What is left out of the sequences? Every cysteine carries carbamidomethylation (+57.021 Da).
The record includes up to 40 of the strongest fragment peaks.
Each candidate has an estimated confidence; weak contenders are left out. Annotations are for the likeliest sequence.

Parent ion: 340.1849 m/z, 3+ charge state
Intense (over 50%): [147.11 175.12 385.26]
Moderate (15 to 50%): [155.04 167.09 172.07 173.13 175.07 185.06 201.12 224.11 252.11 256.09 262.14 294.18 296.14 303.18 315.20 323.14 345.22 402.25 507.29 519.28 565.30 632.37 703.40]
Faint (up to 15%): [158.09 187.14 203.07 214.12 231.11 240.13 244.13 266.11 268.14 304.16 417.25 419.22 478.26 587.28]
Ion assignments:
  147.11 y1 +K
  262.14 y2 +D
  519.28 y4 +EK
  632.37 y5 +L
  703.40 y6 +A
  244.13 y2-H2O
  201.12 a2
Peptide matches:
#1 LDSALEKDK	98%
PTMs: none | Elemental formula: C43H75N11O17 | Precursor error: -1.3 ppm | Share of listed intensity explained: 20% | Protein: AFG3 like matrix AAA peptidase subunit 2 (Afg3l2, F1LN92) | Organism: Rattus norvegicus | Precursor neutral mass: 1017.533 Da

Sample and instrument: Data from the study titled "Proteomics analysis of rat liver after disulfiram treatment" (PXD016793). Biological source: Rattus norvegicus. Experimental condition: strain: Sprague-Dawley; material: liver; treatment: none (standard diet alone); dose: 0 mg/kg body weight; medium: standard diet; time: 12 weeks. Enzyme: trypsin. The instrument was Q Exactive, and the fragmentation method was HCD.